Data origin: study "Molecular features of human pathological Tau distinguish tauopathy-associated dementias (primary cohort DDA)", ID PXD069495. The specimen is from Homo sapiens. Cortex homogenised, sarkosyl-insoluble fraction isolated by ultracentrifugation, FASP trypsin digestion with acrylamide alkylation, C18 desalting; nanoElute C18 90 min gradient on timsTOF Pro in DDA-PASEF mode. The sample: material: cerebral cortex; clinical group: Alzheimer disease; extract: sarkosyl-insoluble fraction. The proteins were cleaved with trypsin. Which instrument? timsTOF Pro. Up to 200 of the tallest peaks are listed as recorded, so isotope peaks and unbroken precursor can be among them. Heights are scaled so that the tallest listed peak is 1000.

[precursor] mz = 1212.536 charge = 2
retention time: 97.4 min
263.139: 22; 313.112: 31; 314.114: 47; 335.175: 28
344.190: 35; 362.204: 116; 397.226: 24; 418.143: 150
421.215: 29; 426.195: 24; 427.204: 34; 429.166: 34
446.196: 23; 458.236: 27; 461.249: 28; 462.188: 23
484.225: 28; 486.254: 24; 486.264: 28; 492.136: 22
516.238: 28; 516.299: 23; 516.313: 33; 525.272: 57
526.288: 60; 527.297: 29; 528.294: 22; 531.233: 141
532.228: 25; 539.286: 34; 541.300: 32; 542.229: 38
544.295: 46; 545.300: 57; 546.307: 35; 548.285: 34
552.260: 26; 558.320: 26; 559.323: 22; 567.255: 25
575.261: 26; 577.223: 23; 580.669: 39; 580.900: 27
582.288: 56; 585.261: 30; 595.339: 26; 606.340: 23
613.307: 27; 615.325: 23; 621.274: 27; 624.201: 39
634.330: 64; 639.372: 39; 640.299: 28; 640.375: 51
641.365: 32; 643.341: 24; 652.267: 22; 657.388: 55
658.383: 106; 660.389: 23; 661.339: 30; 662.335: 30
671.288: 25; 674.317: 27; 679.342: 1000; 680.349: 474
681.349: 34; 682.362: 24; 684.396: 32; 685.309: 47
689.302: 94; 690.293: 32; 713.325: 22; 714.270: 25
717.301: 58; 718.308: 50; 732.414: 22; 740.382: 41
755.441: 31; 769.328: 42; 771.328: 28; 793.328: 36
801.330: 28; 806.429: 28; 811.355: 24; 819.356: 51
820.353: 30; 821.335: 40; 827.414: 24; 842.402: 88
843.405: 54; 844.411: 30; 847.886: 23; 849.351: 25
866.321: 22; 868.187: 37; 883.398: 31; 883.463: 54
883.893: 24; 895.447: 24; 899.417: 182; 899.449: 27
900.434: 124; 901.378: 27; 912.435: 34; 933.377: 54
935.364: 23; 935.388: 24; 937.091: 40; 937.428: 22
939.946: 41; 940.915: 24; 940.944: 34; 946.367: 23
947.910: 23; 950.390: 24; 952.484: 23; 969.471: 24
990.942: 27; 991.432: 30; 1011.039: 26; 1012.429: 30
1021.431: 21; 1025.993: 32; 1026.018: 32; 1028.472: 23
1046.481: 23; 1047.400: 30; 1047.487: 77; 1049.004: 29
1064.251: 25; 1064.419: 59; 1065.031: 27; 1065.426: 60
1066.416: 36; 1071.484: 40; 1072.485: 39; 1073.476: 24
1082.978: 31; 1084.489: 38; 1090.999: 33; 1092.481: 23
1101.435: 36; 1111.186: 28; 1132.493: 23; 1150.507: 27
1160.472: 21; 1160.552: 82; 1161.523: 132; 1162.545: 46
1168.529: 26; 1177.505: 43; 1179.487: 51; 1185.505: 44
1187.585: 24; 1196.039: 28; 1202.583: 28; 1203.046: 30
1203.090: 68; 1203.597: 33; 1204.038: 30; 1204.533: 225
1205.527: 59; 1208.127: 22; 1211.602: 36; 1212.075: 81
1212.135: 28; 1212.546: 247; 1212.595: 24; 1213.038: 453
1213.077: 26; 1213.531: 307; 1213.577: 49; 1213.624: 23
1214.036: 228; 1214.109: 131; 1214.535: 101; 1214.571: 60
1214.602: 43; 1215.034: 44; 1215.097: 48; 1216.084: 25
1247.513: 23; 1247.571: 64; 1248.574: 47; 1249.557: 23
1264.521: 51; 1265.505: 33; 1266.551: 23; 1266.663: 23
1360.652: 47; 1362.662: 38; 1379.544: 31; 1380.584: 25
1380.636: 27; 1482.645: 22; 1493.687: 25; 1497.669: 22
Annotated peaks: 362.204 is y3+ +QSK | 525.272 is y4+ +Y | 582.288 is y5+ +G | 679.342 is y6+ +P | 842.402 is y7+ +Y | 899.417 is y8+ +G | 1046.481 is y9+ +F | 1160.552 is y10+ +N | 1247.571 is y11+ +S | 1360.652 is y12+ +L | 1090.999 is y18++ | 418.143 is b3+ +NEC[Propionamide] | 531.233 is b4+ +L | 717.301 is b5+ +W | 933.377 is b7+ +TD | 1064.419 is b8+ +M | 1177.505 is b9+ +L | 1264.521 is b10+ +S | 344.190 is y3-H2O+ | 661.339 is y6-H2O+ | 1028.472 is y9-H2O+ | 801.330 is b6-NH3+ | 1047.400 is b8-NH3+ | 1160.472 is b9-NH3+ | 1247.513 is b10-NH3+ | 1204.038 is precursor-NH3++ | 575.261 is int C[Propionamide]LWT | 680.349 is y6+ M+1 | 681.349 is y6+ M+2 | 718.308 is b5+ M+1 | 843.405 is y7+ M+1 | 844.411 is y7+ M+2 | 1065.426 is b8+ M+1 | 1248.574 is y11+ M+1
Best candidate: NEC[Propionamide]LWTDMLSNFGYPGYQSK
Chance of being right: 99%
Theoretical neutral mass: 2423.0562 Da
Intensity explained: 32%
Bonds covered: 15 of 19
Protein match: Metalloproteinase inhibitor 3 (TIMP3, P35625)
Protein positions: 161-180
Precursor neutral mass: 2423.057 Da
Stretches of unproven order: N1-E2, T6-D7, Q18-K20